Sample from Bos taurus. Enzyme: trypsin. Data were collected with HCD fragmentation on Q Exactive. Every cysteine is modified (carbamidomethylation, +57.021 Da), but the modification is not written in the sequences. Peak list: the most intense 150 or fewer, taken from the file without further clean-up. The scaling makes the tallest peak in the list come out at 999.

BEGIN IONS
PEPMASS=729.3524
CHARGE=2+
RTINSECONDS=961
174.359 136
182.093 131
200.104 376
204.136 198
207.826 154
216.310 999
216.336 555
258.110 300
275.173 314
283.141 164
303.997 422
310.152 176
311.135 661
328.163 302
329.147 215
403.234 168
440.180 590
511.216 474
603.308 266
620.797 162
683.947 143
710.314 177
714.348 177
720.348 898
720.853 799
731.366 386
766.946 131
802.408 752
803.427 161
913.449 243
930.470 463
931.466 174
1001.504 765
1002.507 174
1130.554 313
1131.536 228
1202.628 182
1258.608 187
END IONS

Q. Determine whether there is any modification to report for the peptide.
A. No modifications to list.

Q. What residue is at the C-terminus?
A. That is lysine (K).

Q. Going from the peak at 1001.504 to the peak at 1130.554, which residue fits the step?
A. The step is 129.050; glutamate (E) has residue mass 129.043 and matches it.

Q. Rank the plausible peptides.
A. QAQEAQAQEAQAGK
Probability: 99%

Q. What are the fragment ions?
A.
| m/z | ion |
|---|---|
| 182.09 | b(2)-H2O+ |
| 200.10 | b(2)+ |
| 204.14 | y(2)+ |
| 258.11 | QE internal |
| 275.17 | y(3)+ |
| 310.15 | b(3)-H2O+ |
| 311.14 | b(3)-NH3+ |
| 328.16 | b(3)+ |
| 329.15 | AQE internal |
| 403.23 | y(4)+ |
| 440.18 | b(4)-NH3+ |
| 511.22 | b(5)-NH3+ |
| 603.31 | y(6)+ |
| 620.80 | y(12)-H2O++ |
| 710.31 | b(7)-NH3+ |
| 714.35 | y(7)-NH3+ |
| 720.35 | p-H2O++ |
| 720.85 | p-H2O++ 13C |
| 731.37 | y(7)+ |
| 802.41 | y(8)+ |
| 913.45 | y(9)-NH3+ |
| 930.47 | y(9)+ |
| 931.47 | y(9)+ 13C |
| 1001.50 | y(10)+ |
| 1002.51 | y(10)+ 13C |
| 1130.55 | y(11)+ |
| 1258.61 | y(12)+ |

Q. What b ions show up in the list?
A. b2 and b3.

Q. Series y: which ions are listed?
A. y2, y3, y4, y6, y7, y8, y9, y10, y11 and y12.